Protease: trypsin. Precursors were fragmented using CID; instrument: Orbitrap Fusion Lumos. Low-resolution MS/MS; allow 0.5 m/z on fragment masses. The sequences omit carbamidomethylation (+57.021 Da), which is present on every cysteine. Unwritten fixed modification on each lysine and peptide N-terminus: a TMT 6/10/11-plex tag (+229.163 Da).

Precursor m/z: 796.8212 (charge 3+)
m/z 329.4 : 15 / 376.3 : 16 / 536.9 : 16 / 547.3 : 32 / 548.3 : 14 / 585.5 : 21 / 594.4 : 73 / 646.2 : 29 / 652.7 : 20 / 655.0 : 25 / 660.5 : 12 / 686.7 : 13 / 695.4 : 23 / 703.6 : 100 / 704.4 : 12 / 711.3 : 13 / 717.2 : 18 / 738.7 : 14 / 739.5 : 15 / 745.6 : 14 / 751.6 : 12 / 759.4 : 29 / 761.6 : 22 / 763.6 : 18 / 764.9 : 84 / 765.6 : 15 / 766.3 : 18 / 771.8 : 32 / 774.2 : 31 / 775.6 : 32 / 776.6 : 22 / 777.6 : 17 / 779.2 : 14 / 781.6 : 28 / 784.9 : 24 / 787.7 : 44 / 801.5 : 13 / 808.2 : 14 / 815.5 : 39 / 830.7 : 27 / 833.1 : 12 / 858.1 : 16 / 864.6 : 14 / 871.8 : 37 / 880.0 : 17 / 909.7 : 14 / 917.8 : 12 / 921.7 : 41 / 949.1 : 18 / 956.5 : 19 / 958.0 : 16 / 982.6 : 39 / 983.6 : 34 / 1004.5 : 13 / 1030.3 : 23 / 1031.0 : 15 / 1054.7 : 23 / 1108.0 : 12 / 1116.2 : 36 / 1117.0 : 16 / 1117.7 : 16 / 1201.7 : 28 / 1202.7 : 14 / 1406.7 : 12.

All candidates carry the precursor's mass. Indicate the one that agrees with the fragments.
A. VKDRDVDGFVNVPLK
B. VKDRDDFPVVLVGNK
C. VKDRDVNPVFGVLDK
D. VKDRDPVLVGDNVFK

B - VKDRDDFPVVLVGNK. b and y ion matches: 8 for A, 18 for B, 9 for C and 8 for D.

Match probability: 99%
Interpreted peaks: b6++ at 594.4, b12++ at 921.7, b10++ at 815.5, b11++ at 871.8, y3 at 547.3, y4 at 646.2, y5 at 759.4, y9 at 1201.7, y8 at 1054.7, b9++ at 766.3, y1 at 376.3, b5++ at 536.9, b1 at 329.4, y3 isotope at 548.3, y9 isotope at 1202.7, b3 at 801.5